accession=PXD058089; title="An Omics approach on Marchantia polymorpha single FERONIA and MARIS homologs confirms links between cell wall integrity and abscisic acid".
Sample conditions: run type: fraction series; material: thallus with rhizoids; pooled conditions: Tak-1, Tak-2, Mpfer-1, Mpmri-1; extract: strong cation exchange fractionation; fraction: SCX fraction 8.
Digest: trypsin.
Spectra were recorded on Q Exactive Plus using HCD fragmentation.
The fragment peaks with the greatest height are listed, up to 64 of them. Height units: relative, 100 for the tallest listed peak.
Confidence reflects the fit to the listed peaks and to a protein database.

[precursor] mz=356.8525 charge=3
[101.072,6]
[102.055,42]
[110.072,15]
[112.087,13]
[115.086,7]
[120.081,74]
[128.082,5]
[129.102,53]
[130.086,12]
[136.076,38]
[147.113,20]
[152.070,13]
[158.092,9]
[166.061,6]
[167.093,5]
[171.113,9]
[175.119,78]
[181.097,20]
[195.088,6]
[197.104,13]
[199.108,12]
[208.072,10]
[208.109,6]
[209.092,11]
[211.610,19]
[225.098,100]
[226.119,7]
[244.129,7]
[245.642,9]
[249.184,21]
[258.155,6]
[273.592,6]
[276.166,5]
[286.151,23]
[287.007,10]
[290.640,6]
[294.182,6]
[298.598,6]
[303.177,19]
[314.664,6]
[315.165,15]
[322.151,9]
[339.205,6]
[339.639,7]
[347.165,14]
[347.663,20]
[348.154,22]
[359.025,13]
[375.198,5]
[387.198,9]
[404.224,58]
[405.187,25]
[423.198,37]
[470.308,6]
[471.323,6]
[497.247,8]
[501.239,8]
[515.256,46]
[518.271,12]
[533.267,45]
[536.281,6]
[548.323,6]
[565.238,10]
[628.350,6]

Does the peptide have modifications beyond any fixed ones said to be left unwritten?
No modification to report.

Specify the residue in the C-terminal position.
Arginine, i.e. R.

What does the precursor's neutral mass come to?
From (m/z − 1.00728) × 3 we get 1067.536 Da.

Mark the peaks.
Q immonium = 101.072 | E immonium = 102.055 | H immonium = 110.072 | R-NH3 immonium = 112.087 | y_1-NH3 = 158.092 | int PT-CO = 171.113 | y_1 = 175.119 | int PT-H2O = 181.097 | a_2 = 197.104 | int PT = 199.108 | b_2 = 225.098 | y_2-NH3 = 286.151 | y_2 = 303.177 | y_5-NH3++ = 315.165 | b_3 = 322.151 | y_3-NH3 = 387.198 | y_3 = 404.224 | b_4-H2O = 405.187 | b_4 = 423.198 | y_4-H2O = 515.256 | b_5-H2O = 518.271 | y_4 = 533.267 | b_5 = 536.281

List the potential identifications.
#1 SHPTIETQR (99%)